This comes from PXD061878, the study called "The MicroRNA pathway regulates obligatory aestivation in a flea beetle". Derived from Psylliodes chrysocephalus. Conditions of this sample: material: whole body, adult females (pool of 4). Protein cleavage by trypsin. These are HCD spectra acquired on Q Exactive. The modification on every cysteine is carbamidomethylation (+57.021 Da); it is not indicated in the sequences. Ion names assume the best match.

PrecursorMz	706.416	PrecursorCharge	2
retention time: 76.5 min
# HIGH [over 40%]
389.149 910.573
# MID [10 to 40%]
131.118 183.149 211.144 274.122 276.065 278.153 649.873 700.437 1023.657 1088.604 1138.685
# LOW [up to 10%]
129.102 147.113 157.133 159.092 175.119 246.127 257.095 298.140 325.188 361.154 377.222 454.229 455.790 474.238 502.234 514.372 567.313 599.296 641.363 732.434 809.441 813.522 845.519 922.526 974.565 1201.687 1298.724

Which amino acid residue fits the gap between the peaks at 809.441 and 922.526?
The residue mass of leucine or isoleucine (L/I) is 113.084, which matches the gap of 113.085.

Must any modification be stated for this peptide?
No, there is none to report.

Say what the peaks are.
129.102 (y1-H2O+); 147.113 (y1+); 183.149 (a2+); 211.144 (b2+); 278.153 (y2+); 325.188 (internal-PLN); 377.222 (y3+); 454.229 (internal-PLNE); 567.313 (b5+); 641.363 (y11-NH3++); 649.873 (y11++); 732.434 (y6+); 809.441 (b7+); 845.519 (y7+); 922.526 (b8+); 974.565 (y8+); 1088.604 (y9+); 1201.687 (y10+)

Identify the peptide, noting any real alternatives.
LPLNEIELLVMK (firm, 99%)
Another precursor seems to contribute: ICDLPLGELLLR (2+), giving 175.119 (y1+); 274.122 (b2+); 389.149 (b3+); 502.234 (b4+); 514.372 (y4+); 700.437 (y6+); 813.522 (y7+); 910.573 (y8+); 1023.657 (y9+); 1138.685 (y10+)